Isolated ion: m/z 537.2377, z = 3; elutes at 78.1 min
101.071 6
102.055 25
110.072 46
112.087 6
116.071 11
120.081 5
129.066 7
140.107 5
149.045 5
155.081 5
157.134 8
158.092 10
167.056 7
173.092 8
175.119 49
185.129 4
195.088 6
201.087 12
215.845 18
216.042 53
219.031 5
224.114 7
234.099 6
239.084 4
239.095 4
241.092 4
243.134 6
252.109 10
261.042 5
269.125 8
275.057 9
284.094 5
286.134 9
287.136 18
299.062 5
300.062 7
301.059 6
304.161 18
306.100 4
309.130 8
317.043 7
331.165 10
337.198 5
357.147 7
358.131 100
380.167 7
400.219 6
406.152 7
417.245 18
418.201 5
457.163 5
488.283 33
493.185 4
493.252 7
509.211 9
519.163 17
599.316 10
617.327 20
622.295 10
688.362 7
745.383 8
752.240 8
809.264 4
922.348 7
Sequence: VGGHAAEY[Phospho]GAEALER - moderate or IGGHGAEY[Phospho]GAEALER - very low
Neutral mass: 1608.691 Da
Marked peaks, taking the likeliest candidate: 102.055 imm(E), 110.072 imm(H), 112.087 imm(R-17), 158.092 y1-17, 175.119 y1, 216.042 imm(Y(ph)), 252.109 internal-GGH, 287.136 y2-17, 304.161 y2, 400.219 y3-17, 417.245 y3, 488.283 y4, 493.252 b6, 599.316 y5-18, 617.327 y5, 622.295 b7, 688.362 y6, 745.383 y7, 922.348 b9

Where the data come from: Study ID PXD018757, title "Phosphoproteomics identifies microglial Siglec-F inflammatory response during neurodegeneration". The sample comes from Mus musculus. The enzyme used for digestion was trypsin. For these spectra the fragmentation method was HCD.